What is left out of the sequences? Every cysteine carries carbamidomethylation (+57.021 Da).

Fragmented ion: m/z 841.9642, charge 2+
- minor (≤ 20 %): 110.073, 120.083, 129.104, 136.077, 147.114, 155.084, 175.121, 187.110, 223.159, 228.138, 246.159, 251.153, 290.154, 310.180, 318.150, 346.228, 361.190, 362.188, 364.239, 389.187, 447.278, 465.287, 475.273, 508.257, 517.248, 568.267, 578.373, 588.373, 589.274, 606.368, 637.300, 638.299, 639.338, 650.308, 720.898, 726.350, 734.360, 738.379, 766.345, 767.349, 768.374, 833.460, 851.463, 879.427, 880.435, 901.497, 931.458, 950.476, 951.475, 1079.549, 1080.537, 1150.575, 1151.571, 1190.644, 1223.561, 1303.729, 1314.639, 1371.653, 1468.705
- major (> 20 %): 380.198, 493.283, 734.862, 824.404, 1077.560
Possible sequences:
- ELHLIPEIGLEEYK (prob. 99%)
Modified residues: none
Molecular formula: C78H123N17O24
Protein: N-acetyldiaminopimelate deacetylase (RAK27_06825, A0AAW9JS69)
Location: 13-26
Species: Carnobacterium maltaromaticum
Stretches of unproven order: E1-L2, P6-E7, G9-L10
Peak annotations:
m/z 110.073: H immonium
m/z 129.104: y(1)-H2O
m/z 136.077: Y immonium
m/z 147.114: y(1)
m/z 310.180: y(2)
m/z 362.188: b(3)-H2O
m/z 364.239: int LHL
m/z 380.198: b(3)
m/z 465.287: a(4)
m/z 475.273: b(4)-H2O
m/z 493.283: b(4)
m/z 568.267: y(4)
m/z 578.373: a(5)
m/z 606.368: b(5)
m/z 720.898: y(12)++
m/z 738.379: y(6)
m/z 851.463: y(7)
m/z 1077.560: y(9)
m/z 1190.644: y(10)
m/z 1303.729: y(11)
Further peaks fit a co-eluting peptide: DVPGYAQAIEEFDAR, 2+, precursor 840.91. Ions: y(1) 175.121, y(2) 246.159, y(3) 361.190, y(4) 508.257, y(5) 637.300, y(6) 766.345, y(7) 879.427

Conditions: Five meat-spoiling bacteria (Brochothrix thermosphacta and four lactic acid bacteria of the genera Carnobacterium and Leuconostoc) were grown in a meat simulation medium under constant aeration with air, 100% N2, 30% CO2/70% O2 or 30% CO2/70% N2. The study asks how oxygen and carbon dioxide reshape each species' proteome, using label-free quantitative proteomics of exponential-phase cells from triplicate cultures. Experimental condition: material: bacterial cells; medium: meat simulation medium; time: exponential growth phase. Cleaved with trypsin. Acquired on Q Exactive HF-X with HCD.